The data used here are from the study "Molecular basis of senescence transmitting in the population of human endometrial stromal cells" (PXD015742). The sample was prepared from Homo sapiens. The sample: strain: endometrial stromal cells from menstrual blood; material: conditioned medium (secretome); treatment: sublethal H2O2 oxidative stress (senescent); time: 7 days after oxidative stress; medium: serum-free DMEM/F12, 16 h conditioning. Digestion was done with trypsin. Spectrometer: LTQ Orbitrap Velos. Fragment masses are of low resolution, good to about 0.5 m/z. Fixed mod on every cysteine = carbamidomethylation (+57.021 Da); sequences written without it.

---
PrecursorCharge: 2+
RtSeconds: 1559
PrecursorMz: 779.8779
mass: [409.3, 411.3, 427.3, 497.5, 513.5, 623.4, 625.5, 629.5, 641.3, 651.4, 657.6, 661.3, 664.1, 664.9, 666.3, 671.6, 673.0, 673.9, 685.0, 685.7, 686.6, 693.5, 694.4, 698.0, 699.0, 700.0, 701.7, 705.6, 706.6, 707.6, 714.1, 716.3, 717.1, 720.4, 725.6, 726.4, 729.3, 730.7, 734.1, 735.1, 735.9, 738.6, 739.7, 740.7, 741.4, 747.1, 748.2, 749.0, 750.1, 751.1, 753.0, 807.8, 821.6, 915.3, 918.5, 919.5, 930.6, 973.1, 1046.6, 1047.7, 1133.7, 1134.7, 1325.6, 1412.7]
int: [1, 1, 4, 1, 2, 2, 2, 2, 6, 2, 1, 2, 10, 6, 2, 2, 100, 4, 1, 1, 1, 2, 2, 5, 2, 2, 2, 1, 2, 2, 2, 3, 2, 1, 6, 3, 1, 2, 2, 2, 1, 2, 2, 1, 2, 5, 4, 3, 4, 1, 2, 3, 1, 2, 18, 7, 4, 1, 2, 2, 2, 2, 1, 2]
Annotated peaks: y8 918.5 | y12 2+ 673.0 | b6 641.3 | b7 +P 738.6 | y12-H2O 2+ 664.1 | b6-H2O 623.4 | y8 13C 919.5
Candidate: DVPNSQPEM(+15.99)VEAVK
ID confidence: 90%
Chemical formula: C65H107N17O25S | Share of listed intensity explained: 53% | Cleavages seen: 3 of 13 | Protein: Inhibin beta A chain (INHBA, P08476) | Residues: 46-59 | Species: Homo sapiens | Residues the ladder does not order: D1-V2, P3-Q6, E8-K14